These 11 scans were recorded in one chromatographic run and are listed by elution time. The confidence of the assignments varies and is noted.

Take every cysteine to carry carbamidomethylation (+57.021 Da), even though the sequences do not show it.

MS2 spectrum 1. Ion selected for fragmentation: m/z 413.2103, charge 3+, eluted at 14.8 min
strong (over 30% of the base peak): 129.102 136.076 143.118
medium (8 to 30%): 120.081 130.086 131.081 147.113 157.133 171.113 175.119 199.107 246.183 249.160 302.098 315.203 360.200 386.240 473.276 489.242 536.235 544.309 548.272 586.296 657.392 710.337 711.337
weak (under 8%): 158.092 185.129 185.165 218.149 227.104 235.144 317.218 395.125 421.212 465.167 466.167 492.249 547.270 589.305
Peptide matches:
1. KYEDLPENAR isolated at M+3 | 99%
Matched intensity: 30%
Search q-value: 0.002
Ions assigned: 175.119 y1 +R, 360.200 y3 +NA, 489.242 y4 +E, 586.296 y5 +P, 421.212 b3 +KYE, 536.235 b4 +D, 158.092 y1-NH3, 136.076 imm Y

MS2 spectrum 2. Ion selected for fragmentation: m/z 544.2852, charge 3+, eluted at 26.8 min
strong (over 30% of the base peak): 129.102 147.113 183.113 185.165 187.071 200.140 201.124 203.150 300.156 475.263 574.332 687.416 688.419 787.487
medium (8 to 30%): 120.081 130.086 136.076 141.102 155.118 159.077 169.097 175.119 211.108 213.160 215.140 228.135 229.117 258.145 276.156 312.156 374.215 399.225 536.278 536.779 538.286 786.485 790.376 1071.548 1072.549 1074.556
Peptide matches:
1. NIEVTPALHDYVEK isolated at M+3 | 90%
Matched intensity: 32%
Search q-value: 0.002
Ions assigned: 147.113 y1 +K, 276.156 y2 +E, 538.286 y4 +YV, 790.376 y6 +HD, 1071.548 y9 +PAL, 536.278 y9++, 228.135 b2 +NI, 129.102 y1-H2O, 130.086 y1-NH3, 258.145 y2-H2O, 211.108 b2-NH3, 1072.549 b10-H2O, 536.779 b10-H2O++, 200.140 a2, 136.076 imm Y

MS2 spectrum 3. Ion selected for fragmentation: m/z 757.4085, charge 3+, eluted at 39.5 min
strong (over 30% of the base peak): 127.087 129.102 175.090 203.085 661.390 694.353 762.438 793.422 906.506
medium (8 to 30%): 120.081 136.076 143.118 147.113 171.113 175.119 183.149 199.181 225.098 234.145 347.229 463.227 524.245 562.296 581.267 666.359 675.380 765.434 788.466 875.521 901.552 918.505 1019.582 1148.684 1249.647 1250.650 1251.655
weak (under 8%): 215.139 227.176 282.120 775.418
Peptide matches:
1. SHGIEGLVIIGGDGSLTGGSLLSK isolated at M+3 | 90%
Matched intensity: 57%
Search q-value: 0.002
Ions assigned: 147.113 y1 +K, 234.145 y2 +S, 347.229 y3 +L, 661.390 y7, 762.438 y8 +T, 875.521 y9 +L, 225.098 b2 +SH, 282.120 b3 +G, 524.245 b5 +IE, 581.267 b6 +G, 694.353 b7 +L, 793.422 b8 +V, 906.506 b9 +I, 1019.582 b10 +I, 129.102 y1-H2O, 666.359 a7, 143.118 int. GI-CO, 171.113 int. GI, 199.181 int. II-CO, 215.139 int. LT, 227.176 int. II

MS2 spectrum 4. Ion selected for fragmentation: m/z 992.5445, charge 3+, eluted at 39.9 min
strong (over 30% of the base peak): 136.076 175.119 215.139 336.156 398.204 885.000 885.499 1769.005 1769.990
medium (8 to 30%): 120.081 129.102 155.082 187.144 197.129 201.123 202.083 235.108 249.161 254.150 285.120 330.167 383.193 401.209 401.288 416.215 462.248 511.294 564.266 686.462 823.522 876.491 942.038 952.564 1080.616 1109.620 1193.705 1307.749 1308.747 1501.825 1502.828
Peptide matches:
1. LTNSIEVTAYIPGIGHNLQEHSVVLIR isolated at M+2 | 85%
Matched intensity: 75%
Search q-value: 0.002
Ions assigned: 175.119 y1 +R, 401.288 y3 +LI, 686.462 y6 +SVV, 823.522 y7 +H, 952.564 y8 +E, 1080.616 y9 +Q, 1193.705 y10 +L, 1307.749 y11 +N, 1501.825 y13 +GH, 1769.005 y16 +PGI, 885.000 y16++, 215.139 b2 +LT, 416.215 b4 +NS, 876.491 y16-NH3++, 197.129 b2-H2O, 398.204 b4-H2O, 511.294 b5-H2O, 187.144 a2, 155.082 int. PG, 201.123 int. SI, 202.083 int. NS, 235.108 int. AY, 330.167 int. SIE, 336.156 int. TAY, 462.248 int. PGIGH, 136.076 imm Y, 885.499 y16++ isotope, 1308.747 y11 isotope, 1502.828 y13 isotope

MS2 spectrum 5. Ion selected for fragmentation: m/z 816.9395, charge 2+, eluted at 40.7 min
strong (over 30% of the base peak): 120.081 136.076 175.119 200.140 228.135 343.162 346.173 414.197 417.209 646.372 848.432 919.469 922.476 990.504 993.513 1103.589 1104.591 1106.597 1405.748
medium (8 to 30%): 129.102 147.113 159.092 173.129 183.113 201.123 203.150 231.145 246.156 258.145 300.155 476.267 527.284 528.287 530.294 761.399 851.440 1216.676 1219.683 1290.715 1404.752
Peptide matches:
1. NIDAIIAASDGIMVAR isolated at M+3 | 99%
Matched intensity: 56%
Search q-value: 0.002
Ions assigned: 175.119 y1 +R, 246.156 y2 +A, 476.267 y4 +MV, 646.372 y6 +GI, 761.399 y7 +D, 848.432 y8 +S, 919.469 y9 +A, 990.504 y10 +A, 1103.589 y11 +I, 1216.676 y12 +I, 228.135 b2 +NI, 343.162 b3 +D, 414.197 b4 +A, 527.284 b5 +I, 200.140 a2, 300.155 int. IDA, 528.287 b5 isotope, 1104.591 y11 isotope

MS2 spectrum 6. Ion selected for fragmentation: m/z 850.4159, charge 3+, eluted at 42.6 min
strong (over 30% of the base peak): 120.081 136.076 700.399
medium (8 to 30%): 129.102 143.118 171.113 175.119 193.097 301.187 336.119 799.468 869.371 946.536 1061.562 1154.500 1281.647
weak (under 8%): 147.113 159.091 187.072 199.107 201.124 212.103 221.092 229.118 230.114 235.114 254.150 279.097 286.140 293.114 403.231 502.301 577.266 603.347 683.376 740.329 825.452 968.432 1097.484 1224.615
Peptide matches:
1. TDKTMYEVEGIGYDFVPTVLDR isolated at M+1 | 99%
Matched intensity: 86%
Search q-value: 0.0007
Protein match: Cystathionine beta-synthase (CBS, A0A8V0Y6C9)
Ions assigned: 175.119 y1 +R, 403.231 y3 +LD, 502.301 y4 +V, 603.347 y5 +T, 700.399 y6 +P, 799.468 y7 +V, 946.536 y8 +F, 1061.562 y9 +D, 1281.647 y11 +GY, 577.266 b5, 740.329 b6 +Y, 869.371 b7 +E, 968.432 b8 +V, 1097.484 b9 +E, 1154.500 b10 +G, 683.376 y6-NH3, 143.118 int. GI-CO, 171.113 int. GI, 187.072 int. EG, 193.097 int. GY-CO, 199.107 int. PT, 201.124 int. TV, 221.092 int. GY, 229.118 int. EV, 279.097 int. YD, 286.140 int. VEG, 293.114 int. YE, 336.119 int. GYD, 120.081 imm F, 136.076 imm Y

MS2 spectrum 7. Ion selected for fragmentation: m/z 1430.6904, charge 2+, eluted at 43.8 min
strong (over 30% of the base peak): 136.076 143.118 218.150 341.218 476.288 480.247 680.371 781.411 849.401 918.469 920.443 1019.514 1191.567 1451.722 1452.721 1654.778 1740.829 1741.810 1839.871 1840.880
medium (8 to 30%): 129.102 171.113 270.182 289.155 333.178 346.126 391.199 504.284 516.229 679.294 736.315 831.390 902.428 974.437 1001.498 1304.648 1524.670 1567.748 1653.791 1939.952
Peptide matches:
1. GILGYTEDAVVSSDFLGDTHTSIFDAK isolated at M+2 | 99%
Matched intensity: 78%
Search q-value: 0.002
Ions assigned: 218.150 y2 +AK, 333.178 y3 +D, 480.247 y4 +F, 680.371 y6 +SI, 781.411 y7 +T, 918.469 y8 +H, 1191.567 y11 +GDT, 1304.648 y12 +L, 1451.722 y13 +F, 1653.791 y15 +SD, 1740.829 y16 +S, 171.113 b2 +GI, 341.218 b4 +LG, 504.284 b5 +Y, 849.401 b8 +TED, 920.443 b9 +A, 1019.514 b10 +V, 1839.871 b18, 129.102 y1-H2O, 831.390 b8-H2O, 902.428 b9-H2O, 1001.498 b10-H2O, 143.118 a2, 476.288 a5, 270.182 int. AVV, 346.126 int. TED, 136.076 imm Y, 1452.721 y13 isotope, 1840.880 b18 isotope

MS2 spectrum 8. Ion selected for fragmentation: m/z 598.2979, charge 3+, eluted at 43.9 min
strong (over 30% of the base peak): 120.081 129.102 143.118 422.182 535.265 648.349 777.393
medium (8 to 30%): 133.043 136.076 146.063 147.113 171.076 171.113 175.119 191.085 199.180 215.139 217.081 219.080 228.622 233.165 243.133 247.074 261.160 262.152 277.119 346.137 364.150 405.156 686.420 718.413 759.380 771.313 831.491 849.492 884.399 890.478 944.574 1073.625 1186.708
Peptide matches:
1. GLGTDEDTLIEIICSR isolated at M+1 | 99%
Matched intensity: 58%
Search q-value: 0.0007
Protein match: Annexin A2 (ANXA2, P17785)
Ions assigned: 175.119 y1 +R, 262.152 y2 +S, 422.182 y3 +C, 535.265 y4 +I, 648.349 y5 +I, 777.393 y6 +E, 890.478 y7 +I, 171.113 b2 +GL, 405.156 y3-NH3, 759.380 y6-H2O, 771.313 b8-H2O, 884.399 b9-H2O, 143.118 a2, 215.139 int. TL, 217.081 int. TD, 243.133 int. IE, 133.043 imm C(cam)

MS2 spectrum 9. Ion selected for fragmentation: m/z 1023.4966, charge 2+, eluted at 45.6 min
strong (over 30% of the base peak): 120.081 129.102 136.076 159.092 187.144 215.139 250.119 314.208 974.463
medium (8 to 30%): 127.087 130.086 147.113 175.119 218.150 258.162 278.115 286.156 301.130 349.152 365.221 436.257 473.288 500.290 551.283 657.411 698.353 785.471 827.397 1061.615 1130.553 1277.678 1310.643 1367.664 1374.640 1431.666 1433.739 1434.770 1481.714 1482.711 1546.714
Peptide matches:
1. TIVWNGPM[+15.9949]GVFEFDAFAK isolated at M+1 | 90%
2. TIVWN[+0.9840]GPM[+15.9949]GVFEFDAFAK | 5%
Matched intensity: 74%
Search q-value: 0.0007
Ions assigned (top candidate): 147.113 y1 +K, 218.150 y2 +A, 365.221 y3 +F, 436.257 y4 +A, 551.283 y5 +D, 698.353 y6 +F, 827.397 y7 +E, 974.463 y8 +F, 1130.553 y10 +GV, 1374.640 y12 +PM[+15.9949], 1431.666 y13 +G, 215.139 b2 +TI, 314.208 b3 +V, 500.290 b4 +W, 129.102 y1-H2O, 130.086 y1-NH3, 1310.643 y12-CH4SO, 1367.664 y13-CH4SO, 1481.714 y14-CH4SO, 187.144 a2, 258.162 int. VW-CO, 286.156 int. VW, 301.130 int. WN, 120.081 imm F, 159.092 imm W, 1482.711 y14-CH4SO isotope

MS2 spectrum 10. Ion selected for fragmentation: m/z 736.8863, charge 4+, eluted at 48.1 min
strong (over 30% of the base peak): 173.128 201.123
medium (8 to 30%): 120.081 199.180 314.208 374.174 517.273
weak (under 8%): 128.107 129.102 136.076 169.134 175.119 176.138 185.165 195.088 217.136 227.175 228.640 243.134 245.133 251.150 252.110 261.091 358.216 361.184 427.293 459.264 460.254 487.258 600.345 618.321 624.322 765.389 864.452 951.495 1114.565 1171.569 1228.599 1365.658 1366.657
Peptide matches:
1. TVLIMELIHNIATQHGGYSVFTGVGER isolated at M+2 | 98%
Matched intensity: 92%
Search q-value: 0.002
Ions assigned: 175.119 y1 +R, 361.184 y3 +GE, 460.254 y4 +V, 517.273 y5 +G, 618.321 y6 +T, 765.389 y7 +F, 864.452 y8 +V, 951.495 y9 +S, 1114.565 y10 +Y, 1171.569 y11 +G, 1228.599 y12 +G, 1365.658 y13 +H, 201.123 b2 +TV, 314.208 b3 +L, 427.293 b4 +I, 173.128 a2, 195.088 int. HG, 199.180 int. LI-CO, 217.136 int. IM-CO, 227.175 int. LI, 243.134 int. EL, 245.133 int. IM, 251.150 int. IH, 252.110 int. HN, 261.091 int. ME, 358.216 int. LIM, 374.174 int. IME, 487.258 int. LIME, 120.081 imm F, 136.076 imm Y, 1366.657 y13 isotope

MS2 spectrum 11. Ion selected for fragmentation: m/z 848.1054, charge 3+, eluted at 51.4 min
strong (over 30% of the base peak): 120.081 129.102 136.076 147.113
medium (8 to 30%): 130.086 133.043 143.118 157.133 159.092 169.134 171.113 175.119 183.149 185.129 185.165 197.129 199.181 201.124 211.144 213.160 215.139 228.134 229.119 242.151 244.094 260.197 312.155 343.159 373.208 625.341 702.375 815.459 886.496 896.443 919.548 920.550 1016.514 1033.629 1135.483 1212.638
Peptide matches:
1. SDIQIVGINDLCPVDYLAYMLK isolated at M+2 | 55%
Ions assigned: 147.113 y1 +K, 260.197 y2 +L, 625.341 y5 +AYM, 1016.514 y8 +DYL, 1212.638 y10 +PV, 129.102 y1-H2O, 130.086 y1-NH3, 312.155 int. PVD, 343.159 int. IND, 133.043 imm C(cam), 136.076 imm Y

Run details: Proteins were cut into peptides with trypsin. Acquisition details: instrument Q Exactive HF, fragmentation HCD.